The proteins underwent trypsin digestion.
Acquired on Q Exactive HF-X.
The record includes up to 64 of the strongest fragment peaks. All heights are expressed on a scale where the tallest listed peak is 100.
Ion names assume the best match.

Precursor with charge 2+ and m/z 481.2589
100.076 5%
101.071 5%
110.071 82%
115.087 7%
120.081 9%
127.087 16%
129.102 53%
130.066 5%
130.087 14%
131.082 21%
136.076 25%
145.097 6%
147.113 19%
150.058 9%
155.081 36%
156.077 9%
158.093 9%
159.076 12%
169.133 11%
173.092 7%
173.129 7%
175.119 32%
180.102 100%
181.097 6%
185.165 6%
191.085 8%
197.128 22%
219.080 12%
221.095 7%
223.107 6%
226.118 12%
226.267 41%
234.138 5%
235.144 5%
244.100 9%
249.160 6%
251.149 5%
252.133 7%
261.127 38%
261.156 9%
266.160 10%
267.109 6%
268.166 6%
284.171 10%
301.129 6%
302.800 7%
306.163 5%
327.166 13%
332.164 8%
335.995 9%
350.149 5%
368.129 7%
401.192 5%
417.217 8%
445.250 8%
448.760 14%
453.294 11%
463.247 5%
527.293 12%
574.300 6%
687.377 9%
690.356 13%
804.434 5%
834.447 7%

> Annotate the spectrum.
147.113: y1 +K; 284.171: y2 +H; 527.293: y5 +SGV; 690.356: y6 +Y; 159.076: b2 +SA; 129.102: y1-18; 130.087: y1-17; 266.160: y2-18; 417.217: b4-18; 131.082: a2; 110.071: H immonium; 136.076: Y immonium

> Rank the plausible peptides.
SALYSGVHK (prob. 0.98)

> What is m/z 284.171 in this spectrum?
It is y2 at m/z 284.171: the last 2 residues (HK), charge 1+.